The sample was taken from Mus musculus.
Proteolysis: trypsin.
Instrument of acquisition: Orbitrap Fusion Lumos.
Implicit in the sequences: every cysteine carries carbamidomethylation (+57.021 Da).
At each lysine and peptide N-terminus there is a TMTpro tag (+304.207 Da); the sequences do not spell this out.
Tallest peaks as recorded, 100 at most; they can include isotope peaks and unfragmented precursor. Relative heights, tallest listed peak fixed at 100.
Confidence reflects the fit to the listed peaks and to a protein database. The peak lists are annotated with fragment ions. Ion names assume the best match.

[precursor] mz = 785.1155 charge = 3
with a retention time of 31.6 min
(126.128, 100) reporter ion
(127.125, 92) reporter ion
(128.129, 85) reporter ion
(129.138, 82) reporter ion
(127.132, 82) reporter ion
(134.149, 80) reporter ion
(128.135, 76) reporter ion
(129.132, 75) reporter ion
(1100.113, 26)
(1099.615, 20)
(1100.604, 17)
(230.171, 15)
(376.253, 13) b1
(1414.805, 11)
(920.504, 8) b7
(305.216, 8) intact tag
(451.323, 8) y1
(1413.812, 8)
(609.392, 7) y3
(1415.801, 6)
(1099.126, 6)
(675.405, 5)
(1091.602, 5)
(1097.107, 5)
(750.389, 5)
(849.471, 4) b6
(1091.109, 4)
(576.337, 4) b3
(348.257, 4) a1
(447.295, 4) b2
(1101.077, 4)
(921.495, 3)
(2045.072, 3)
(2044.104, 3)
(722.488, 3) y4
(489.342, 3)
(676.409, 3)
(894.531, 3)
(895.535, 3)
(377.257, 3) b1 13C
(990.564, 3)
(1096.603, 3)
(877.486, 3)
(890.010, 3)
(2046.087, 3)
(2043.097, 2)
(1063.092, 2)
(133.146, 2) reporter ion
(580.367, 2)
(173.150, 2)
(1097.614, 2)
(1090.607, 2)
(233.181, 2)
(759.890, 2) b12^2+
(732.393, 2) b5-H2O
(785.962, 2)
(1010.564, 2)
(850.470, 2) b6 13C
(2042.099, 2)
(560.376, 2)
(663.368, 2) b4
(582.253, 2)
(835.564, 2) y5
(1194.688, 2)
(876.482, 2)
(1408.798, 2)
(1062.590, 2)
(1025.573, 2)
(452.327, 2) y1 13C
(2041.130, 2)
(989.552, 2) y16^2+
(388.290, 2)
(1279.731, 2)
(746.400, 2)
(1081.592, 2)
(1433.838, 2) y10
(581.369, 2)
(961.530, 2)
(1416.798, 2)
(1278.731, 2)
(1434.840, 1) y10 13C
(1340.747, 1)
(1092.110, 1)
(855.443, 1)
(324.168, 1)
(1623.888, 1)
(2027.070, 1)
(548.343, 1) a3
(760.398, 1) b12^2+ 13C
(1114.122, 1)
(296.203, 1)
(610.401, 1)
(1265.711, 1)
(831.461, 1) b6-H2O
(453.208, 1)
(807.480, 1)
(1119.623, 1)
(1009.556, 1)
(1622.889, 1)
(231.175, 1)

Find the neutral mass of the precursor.
Subtract 1.00728 from the m/z and multiply the result by 3: 2352.325 Da.

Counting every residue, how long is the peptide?
17 residues.

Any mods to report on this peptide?
No.

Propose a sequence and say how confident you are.
AAESSVAPSREELLGTK, 99%
Apparently also in the isolation window: ALADSGGIEK (2+), giving 489.342 [b2], 560.376 [b3], 580.367 [y2], 675.405 [b4], 876.482 [b7], 894.531 [y6], 1009.556 [y7]